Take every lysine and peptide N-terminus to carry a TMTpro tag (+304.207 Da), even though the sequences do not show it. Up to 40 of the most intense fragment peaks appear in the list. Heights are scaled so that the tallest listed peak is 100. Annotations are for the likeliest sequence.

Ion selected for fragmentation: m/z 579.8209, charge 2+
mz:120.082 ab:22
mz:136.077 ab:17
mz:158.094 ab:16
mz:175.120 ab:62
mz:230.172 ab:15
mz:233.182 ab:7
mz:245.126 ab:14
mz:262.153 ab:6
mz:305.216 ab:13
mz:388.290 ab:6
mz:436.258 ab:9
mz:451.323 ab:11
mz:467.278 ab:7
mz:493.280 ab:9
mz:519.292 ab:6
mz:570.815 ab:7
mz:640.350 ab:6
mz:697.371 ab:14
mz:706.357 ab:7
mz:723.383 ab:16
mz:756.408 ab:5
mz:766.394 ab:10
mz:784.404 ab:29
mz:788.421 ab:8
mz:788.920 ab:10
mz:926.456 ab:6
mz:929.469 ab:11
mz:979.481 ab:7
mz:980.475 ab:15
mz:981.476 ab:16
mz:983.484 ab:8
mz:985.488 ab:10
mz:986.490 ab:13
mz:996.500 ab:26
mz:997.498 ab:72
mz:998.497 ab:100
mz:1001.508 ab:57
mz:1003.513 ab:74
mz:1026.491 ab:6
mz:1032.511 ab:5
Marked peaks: {"Imm-F": 120.08, "y1-NH3": 158.09, "y1": 175.12, "y2-NH3": 245.13, "y2": 262.15, "cleaved tag": 305.22, "b1": 436.26, "b2": 493.28, "y5": 519.29, "parent-H2O^2": 570.82, "b3": 640.35, "b4": 697.37, "y7-NH3": 706.36, "y7": 723.38, "a5": 756.41, "b5-H2O": 766.39, "b5": 784.40}
Candidate sequences:
* MGFGSISR: 0.99
Modified residues: only the fixed ones | Calculated mass: 1157.6188 Da | Mass error: +7.3 ppm | Matched intensity: 33% | Taxon: Mus musculus | Neutral mass: 1157.627 Da | Residues the ladder does not order: none

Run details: Sample: Mus musculus. The sample: run type: fraction series; material: hippocampus; fraction: 9. Proteolysis was carried out with trypsin. Fragmentation was carried out by HCD, with Orbitrap Exploris 480 as the instrument.